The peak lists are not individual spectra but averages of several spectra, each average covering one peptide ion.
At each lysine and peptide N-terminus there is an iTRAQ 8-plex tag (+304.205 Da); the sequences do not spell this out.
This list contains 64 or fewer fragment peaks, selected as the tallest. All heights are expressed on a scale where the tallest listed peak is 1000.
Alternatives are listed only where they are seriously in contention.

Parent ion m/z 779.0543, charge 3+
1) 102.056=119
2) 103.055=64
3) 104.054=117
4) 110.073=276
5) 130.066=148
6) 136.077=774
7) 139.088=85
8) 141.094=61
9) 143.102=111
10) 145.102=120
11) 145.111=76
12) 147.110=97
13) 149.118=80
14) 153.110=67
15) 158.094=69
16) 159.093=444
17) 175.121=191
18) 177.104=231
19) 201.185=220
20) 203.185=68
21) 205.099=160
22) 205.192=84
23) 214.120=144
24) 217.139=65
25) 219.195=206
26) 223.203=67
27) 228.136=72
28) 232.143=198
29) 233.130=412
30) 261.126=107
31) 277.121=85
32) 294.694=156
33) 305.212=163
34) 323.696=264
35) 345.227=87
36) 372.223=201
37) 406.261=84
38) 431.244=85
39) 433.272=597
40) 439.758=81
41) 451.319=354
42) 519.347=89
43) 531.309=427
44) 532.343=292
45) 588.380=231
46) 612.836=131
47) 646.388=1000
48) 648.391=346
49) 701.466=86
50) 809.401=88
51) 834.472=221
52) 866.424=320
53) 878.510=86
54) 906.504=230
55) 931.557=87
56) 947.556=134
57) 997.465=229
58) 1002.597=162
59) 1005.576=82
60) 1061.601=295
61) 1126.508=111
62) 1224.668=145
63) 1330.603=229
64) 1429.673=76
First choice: QVNPYVGFEMGYDWLGR (firm)
Modified residues: only the fixed ones
Elemental formula: C101[13C]7H155N26[15N]O29S
Calculated mass: 2334.1410 Da
Species: Escherichia coli
Peak identities: Imm-E at 102.056 | Imm-M at 104.054 | Imm-Y at 136.077 | y1-NH3 at 158.094 | Imm-W at 159.093 | y1 at 175.121 | int(GF-CO) at 177.104 | int(GF) at 205.099 | int(VN) at 214.120 | y2 at 232.143 | int(PY-CO) at 233.130 | int(PY) at 261.126 | int(FE) at 277.121 | cleaved tag at 305.212 | y3 at 345.227 | b1 at 433.272 | y4 at 531.309 | b2 at 532.343 | b3 at 646.388 | y6 at 809.401 | y7 at 866.424 | a5 at 878.510 | b5 at 906.504 | y8 at 997.465 | b6 at 1005.576 | y9 at 1126.508 | y11 at 1330.603 | y12 at 1429.673

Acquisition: The material is from Escherichia coli. The spectra were recorded with HCD fragmentation.